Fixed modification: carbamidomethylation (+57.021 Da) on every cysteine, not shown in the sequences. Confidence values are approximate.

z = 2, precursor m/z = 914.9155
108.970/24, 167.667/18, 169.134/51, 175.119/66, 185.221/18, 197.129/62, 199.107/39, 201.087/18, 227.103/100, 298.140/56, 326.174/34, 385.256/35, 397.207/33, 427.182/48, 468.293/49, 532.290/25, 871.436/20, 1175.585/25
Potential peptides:
#1 VPEAEM[+15.9949]QFSFDM[+15.9949]PLR | fairly high, 90%
Theoretical neutral mass: 1827.8172 Da
Explained intensity: 85%
From protein: Response regulator (ntrX, Q0K5H1)
Location: 165-179
Taxon: Cupriavidus necator
Observed mass: 1827.816 Da
Residues whose order the peaks leave open: V1-P2, E5-D11, P13-L14
Marked peaks:
- a2+, 169.134
- y1+, 175.119
- b2+, 197.129
- int(PE-CO), 199.107
- int(EA), 201.087
- int(PE), 227.103
- int(PEA), 298.140
- b3+, 326.174
- y3+, 385.256
- b4+, 397.207
- int(PEAE), 427.182
- y4-CH4SO+, 468.293
- y4+, 532.290

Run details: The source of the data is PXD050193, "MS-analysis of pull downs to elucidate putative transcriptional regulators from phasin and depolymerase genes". Sample origin: Cupriavidus necator H16. The protein sample was treated with trypsin for digestion. The instrument in this experiment was Q Exactive HF. The peak lists were processed by MaxQuant, which moves fragments of known charge to their 1+ m/z.